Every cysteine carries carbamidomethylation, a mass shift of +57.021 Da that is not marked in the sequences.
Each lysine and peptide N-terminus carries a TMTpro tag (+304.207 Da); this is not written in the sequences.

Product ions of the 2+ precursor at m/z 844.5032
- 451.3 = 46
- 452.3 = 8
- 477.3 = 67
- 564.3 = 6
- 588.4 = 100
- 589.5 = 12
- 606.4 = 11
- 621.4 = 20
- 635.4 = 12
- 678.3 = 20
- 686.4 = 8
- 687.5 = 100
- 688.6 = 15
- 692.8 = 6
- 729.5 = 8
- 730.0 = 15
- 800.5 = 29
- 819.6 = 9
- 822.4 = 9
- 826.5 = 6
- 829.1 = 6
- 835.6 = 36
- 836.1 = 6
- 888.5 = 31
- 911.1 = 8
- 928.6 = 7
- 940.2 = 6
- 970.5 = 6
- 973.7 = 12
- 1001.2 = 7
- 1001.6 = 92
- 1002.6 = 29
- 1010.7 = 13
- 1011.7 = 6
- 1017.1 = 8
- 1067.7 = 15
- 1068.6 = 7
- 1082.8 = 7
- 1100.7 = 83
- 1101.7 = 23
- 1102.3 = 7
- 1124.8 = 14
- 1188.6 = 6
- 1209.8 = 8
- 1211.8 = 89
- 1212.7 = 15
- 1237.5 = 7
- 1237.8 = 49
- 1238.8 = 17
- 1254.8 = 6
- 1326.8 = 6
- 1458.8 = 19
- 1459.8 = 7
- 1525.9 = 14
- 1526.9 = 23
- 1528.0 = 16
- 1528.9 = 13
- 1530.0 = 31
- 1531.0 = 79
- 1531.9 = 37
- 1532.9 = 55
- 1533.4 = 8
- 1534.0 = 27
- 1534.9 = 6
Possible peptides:
- GDSGGPLIVHK [99%]
PTMs: only the fixed ones
Elemental formula: C63[13C]14H128N16[15N]4O21
Error: +0.3 ppm
Share of listed intensity explained: 65%
Backbone bonds with an ion: 9 of 10
Observed mass: 1686.992 Da
Order not fixed by the main ion series: P6-L7
Ions assigned: 451.3: y1, 452.3: y1 iso1, 477.3: b2, 564.3: b3, 588.4: y2, 589.5: y2 iso1, 606.4: y9^2, 621.4: b4, 678.3: b5, 687.5: y3, 688.6: y3 iso1, 800.5: y4, 835.6: parent-H2O^2, 888.5: b7, 1001.6: b8, 1002.6: b8 iso1, 1010.7: y6, 1011.7: y6 iso1, 1067.7: y7, 1068.6: y7 iso1, 1100.7: b9, 1101.7: b9 iso1, 1124.8: y8, 1211.8: y9, 1212.7: y9 iso1, 1237.8: b10, 1238.8: b10 iso1, 1326.8: y10

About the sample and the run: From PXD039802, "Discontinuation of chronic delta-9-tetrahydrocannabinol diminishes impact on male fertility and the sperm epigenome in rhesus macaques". The specimen is from Macaca mulatta. Protease for the digest: trypsin. Data were collected on Orbitrap Fusion. Fragment tolerance: 0.5 m/z.